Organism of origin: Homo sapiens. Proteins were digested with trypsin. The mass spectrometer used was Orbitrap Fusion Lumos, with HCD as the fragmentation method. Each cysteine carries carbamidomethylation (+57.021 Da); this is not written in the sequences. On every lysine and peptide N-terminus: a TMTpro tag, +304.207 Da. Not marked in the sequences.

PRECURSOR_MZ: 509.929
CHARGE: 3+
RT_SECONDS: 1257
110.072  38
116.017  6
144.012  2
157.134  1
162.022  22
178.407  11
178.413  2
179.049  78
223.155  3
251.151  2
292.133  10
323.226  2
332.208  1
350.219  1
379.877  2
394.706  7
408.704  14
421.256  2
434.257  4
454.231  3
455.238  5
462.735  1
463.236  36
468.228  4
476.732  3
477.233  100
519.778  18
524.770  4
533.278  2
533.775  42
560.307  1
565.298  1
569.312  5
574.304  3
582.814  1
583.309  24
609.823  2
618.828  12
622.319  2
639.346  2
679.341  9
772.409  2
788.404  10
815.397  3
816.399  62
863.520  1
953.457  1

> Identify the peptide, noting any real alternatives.
- EMGGHHIVALC | 0.99

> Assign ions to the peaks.
110.072: H immonium
179.049: y1
223.155: int HI-CO
251.151: int HI
292.133: y2
350.219: int HIV
408.704: b5++
421.256: int HIVA
434.257: b1
468.228: b6-H2O++
477.233: b6++
524.770: b7-H2O++
533.775: b7++
565.298: b2
574.304: b8-H2O++
583.309: b8++
609.823: b9-H2O++
618.828: b9++
622.319: b3
679.341: b4
788.404: a5
816.399: b5
953.457: b6

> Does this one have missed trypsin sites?
Count: 0.

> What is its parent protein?
Hypoxanthine-guanine phosphoribosyltransferase (HPRT1, P00492), residues 56 to 66.